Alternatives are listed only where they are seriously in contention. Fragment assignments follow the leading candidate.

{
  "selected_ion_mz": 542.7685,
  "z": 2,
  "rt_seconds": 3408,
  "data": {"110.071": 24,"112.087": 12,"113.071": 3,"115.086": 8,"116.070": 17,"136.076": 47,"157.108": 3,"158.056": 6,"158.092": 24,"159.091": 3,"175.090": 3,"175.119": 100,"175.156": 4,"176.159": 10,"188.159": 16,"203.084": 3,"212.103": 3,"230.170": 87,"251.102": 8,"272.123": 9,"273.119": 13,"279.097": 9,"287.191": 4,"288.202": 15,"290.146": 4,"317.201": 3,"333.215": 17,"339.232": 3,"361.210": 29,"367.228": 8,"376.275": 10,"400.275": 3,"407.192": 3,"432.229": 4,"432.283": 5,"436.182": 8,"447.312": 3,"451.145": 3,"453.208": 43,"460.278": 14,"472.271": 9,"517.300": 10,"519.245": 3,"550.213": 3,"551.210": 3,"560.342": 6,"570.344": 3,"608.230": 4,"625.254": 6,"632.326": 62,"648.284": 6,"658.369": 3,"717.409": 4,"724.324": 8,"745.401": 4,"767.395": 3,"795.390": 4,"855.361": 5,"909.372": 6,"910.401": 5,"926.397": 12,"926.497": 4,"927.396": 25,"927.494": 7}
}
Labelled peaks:
175.119  y1 +R
290.146  y2 +D
453.208  y3 +Y
625.254  y5 +GD
724.324  y6 +V
361.210  b1 +[+229.1629]-M
460.278  b2 +V
517.300  b3 +G
632.326  b4 +D
795.390  b5 +Y
157.108  y1-H2O
158.092  y1-NH3
273.119  y2-NH3
436.182  y3-NH3
551.210  y4-NH3
608.230  y5-NH3
333.215  a1
432.283  a2
767.395  a5
251.102  internal-DY-CO
272.123  internal-VGD
279.097  internal-DY
451.145  internal-GDYD
112.087  imm R-NH3
136.076  imm Y
230.170  whole tag
Proposed sequence: [+229.1629]-MVGDYDR
ID confidence: 0.99
Alternative assignments: none in contention
PTMs: a TMT 6/10/11-plex tag on the N-terminus
Chemical formula: C43[13C]4H74N11[15N]O15S
Error: +0.2 ppm
Bond coverage: 6 of 6
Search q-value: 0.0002
From protein: Occludin (OCLN, Q16625)
Protein positions: 513-519
Neutral mass: 1083.522 Da
Order taken from the database: none

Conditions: Species sampled: Homo sapiens. The sample: strain: KKU-213; material: biliary tract cancer cells; extract: whole proteome. Proteolytic enzyme: trypsin. MS instrument: Q Exactive.